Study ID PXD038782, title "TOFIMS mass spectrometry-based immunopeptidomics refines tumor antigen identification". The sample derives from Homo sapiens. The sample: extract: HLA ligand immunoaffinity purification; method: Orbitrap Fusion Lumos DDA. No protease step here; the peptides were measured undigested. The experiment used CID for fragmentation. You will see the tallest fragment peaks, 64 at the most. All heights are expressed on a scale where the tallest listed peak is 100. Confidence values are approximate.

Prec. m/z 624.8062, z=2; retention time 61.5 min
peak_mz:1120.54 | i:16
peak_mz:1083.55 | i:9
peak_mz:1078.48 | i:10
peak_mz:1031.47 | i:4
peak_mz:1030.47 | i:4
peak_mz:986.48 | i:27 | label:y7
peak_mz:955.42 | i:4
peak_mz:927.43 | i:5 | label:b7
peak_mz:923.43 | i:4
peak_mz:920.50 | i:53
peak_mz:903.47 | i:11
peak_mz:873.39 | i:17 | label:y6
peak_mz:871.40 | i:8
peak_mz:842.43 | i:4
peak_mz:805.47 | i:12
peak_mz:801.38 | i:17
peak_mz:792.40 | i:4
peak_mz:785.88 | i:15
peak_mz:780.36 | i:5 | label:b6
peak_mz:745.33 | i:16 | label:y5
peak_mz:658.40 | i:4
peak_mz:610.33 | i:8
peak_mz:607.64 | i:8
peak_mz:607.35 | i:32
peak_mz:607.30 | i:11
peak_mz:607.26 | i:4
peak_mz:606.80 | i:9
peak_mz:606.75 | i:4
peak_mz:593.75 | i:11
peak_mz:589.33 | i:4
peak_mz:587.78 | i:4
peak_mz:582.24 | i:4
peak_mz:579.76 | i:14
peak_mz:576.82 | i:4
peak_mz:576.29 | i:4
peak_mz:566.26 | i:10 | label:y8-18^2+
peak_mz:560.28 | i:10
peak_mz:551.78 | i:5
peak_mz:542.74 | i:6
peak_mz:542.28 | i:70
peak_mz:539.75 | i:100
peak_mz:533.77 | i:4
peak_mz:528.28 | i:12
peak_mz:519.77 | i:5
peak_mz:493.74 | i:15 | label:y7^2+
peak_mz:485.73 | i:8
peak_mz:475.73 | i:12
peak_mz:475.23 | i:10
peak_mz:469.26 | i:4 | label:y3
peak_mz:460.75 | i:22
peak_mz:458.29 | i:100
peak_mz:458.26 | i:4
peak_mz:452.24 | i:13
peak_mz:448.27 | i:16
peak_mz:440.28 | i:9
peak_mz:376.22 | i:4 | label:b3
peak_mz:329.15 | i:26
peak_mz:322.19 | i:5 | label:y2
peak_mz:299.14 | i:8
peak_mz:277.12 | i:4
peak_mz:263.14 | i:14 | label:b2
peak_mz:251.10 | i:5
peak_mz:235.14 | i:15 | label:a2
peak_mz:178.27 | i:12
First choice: VYIQEM[Oxidation]FRF
Estimated probability: 0.99
Could also be: none
Modified residues: oxidation on M6
Chemical formula: C59H85N13O15S
Monoisotopic mass: 1247.6009 Da
Precursor error: -2.4 ppm
Explained intensity: 15%
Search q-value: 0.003
Precursor neutral mass: 1247.598 Da
Residues whose order the peaks leave open: V1-Y2, E5-M6, R8-F9
Likely also present: KYRPLFDYF, 2+, precursor 624.82. Ions: 329.15 y2, 448.27 b3, 658.40 b5, 801.38 y6, 805.47 b6, 920.50 b7, 1120.54 y8